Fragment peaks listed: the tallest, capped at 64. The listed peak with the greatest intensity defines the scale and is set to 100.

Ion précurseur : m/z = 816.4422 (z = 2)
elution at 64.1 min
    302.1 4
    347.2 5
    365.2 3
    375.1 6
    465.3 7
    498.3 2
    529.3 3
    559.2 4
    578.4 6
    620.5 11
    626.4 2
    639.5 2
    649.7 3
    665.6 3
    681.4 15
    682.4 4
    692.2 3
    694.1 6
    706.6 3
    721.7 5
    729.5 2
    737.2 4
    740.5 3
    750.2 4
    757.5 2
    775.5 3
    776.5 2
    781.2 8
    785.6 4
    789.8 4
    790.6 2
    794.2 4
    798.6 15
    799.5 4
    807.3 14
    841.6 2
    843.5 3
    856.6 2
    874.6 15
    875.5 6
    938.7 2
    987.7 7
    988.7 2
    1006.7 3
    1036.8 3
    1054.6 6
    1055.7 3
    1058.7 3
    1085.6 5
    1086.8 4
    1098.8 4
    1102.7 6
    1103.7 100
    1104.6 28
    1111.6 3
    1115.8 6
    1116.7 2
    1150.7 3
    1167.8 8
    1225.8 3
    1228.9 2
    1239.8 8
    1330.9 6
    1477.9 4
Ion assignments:
* 1103.7 = y9
* 1104.6 = y9+i
* 807.3 = parent-H2O²⁺
* 620.5 = y10²⁺
* 1167.8 = b11
* 1239.8 = y10
* 465.3 = y3
* 694.1 = y11²⁺
* 1054.6 = b10
* 375.1 = b4-H2O
* 578.4 = y4
* 1330.9 = b12
* 1085.6 = y9-H2O
* 1477.9 = b13
* 302.1 = y2
* 1086.8 = y9-H2O+i
* 1055.7 = b10+i
* 1150.7 = b11-NH3
* 365.2 = a4
* 1036.8 = b10-H2O
* 529.3 = b5
* 1006.7 = y8
* 626.4 = b6
* 841.6 = b8
Proposed peptides: {"ASSFK(+8)PTNNVIYFK(+8)": "very strong"}
Modifications: a heavy SILAC label on K5 and a heavy SILAC label on K14 | Mass error: +0.5 ppm | Explained intensity: 58% | Protein: Putative phosphoesterase NWMN_0885 (NWMN_0885, A6QFM5) | Residues: 72-85 | Species: Staphylococcus aureus | Observed mass: 1630.870 Da

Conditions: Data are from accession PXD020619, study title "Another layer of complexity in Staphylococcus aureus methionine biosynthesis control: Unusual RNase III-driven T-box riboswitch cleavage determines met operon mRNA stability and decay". The sample originates from Staphylococcus aureus subsp. aureus str. Newman. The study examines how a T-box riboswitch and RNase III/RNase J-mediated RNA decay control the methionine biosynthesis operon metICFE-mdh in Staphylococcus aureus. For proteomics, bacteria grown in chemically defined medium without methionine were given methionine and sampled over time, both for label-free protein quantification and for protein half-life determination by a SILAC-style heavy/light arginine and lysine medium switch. Proteins were proteolysed with trypsin. Fragmentation by CID. Expect fragment mass errors of up to 0.5 m/z.